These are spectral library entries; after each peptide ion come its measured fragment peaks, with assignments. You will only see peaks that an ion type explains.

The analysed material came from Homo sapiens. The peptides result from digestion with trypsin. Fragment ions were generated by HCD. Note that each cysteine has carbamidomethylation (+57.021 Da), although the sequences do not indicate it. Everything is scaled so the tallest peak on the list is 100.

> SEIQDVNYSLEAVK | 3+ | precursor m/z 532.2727
129.103,10 "y1-H2O+"
136.077,91 "Y immonium"
147.114,25 "y1+"
173.130,13 "SL-CO internal"
189.088,45 "a2+"
201.124,10 "SL internal"
215.140,10 "EI-CO internal"
217.083,80 "b2+"
242.151,25 "IQ internal"
243.135,15 "EI internal"
244.095,20 "QD internal"
246.182,17 "y2+"
314.174,16 "LEA internal"
317.220,28 "y3+"
330.168,34 "b3+"
343.163,9 "QDV internal"
357.179,45 "IQD internal"
401.206,22 "SLEA internal"
428.255,17 "y4-H2O+"
446.263,41 "y4+"
458.231,15 "b4+"
555.244,12 "b5-H2O+"
559.347,59 "y5+"
573.255,35 "b5+"
646.380,100 "y6+"
672.327,11 "b6+"
786.365,12 "b7+"
809.446,47 "y7+"
906.464,15 "y8-NH3+"
923.487,30 "y8+"
Probability: 99%